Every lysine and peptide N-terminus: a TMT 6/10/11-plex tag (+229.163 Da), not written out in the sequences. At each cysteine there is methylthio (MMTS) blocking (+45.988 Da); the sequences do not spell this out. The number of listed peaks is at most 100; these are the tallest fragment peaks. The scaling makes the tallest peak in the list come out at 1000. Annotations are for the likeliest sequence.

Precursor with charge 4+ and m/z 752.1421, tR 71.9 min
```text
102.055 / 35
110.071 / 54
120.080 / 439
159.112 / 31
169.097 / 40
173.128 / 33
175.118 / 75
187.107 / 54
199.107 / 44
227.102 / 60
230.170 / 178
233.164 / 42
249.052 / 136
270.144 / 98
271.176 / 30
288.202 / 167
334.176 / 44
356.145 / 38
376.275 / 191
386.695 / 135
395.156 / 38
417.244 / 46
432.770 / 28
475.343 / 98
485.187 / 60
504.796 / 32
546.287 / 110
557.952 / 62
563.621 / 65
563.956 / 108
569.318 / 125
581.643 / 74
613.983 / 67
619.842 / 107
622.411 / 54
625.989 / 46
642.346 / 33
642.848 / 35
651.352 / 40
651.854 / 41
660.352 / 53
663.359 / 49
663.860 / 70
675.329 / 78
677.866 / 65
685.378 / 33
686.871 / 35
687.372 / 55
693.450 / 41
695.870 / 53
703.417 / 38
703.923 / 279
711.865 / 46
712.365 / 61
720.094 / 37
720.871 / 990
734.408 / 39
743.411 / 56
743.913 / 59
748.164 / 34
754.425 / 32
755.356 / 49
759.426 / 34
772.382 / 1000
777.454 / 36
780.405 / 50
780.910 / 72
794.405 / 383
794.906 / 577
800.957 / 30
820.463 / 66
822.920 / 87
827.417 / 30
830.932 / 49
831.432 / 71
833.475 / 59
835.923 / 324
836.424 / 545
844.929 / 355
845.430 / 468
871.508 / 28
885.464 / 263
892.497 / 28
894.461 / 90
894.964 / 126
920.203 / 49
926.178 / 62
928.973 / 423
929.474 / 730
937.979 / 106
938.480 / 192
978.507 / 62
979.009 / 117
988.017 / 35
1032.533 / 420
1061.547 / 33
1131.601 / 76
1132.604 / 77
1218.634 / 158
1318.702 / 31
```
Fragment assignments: immonium E (102.06) | immonium F (120.08) | internal VS-CO (159.11) | internal VS-H2O (169.10) | y1 (175.12) | internal VS (187.11) | internal PE-CO (199.11) | internal PE (227.10) | intact tag (230.17) | y2-NH3 (271.18) | y2 (288.20) | internal SVF (334.18) | internal PEE (356.15) | y6^2 (386.70) | y3 (417.24) | b3^2 (432.77) | internal PEEE (485.19) | b5^2 (504.80) | y4 (546.29) | b6^2 (569.32) | b7^2 (619.84) | b8^2 (663.36) | b8^2 13C (663.86) | y5 (675.33) | b9-H2O^2 (711.87) | b9-H2O^2 13C (712.37) | b9^2 (720.87) | y6-NH3 (755.36) | y6 (772.38) | b10^2 (794.41) | b10^2 13C (794.91) | b11-H2O^2 (835.92) | b11-H2O^2 13C (836.42) | b11^2 (844.93) | b11^2 13C (845.43) | y7 (885.46) | b12^2 (894.46) | b12^2 13C (894.96) | b13-H2O^2 (928.97) | b13-H2O^2 13C (929.47) | b13^2 (937.98) | b13^2 13C (938.48) | b14-H2O^2 (978.51) | b14-H2O^2 13C (979.01) | y8 (1032.53) | y9 (1131.60) | y9 13C (1132.60) | y10 (1218.63)
Proposed sequence: NKYGSETSDFTVSVFIPEEELR - 99%
Calculated mass: 3004.5435 Da; Matched intensity: 76%; Protein match: Myomesin-1 (Myom1, Q62234); Residues: 1632-1653; Protein's organism: Mus musculus; Observed mass: 3004.539 Da; Residues the ladder does not order: N1-Y3, G4-S5

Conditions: The sample under study is from Mus musculus. The sample: strain: C57BL/6J; material: quadriceps muscle; extract: TiO2 phosphopeptide enrichment (acetyl-lysine flow-through); sex: female; mixed groups: young, aged, aged + Corylin, pooled reference. The protease used was trypsin. Mass spectrometer: Orbitrap Fusion Lumos.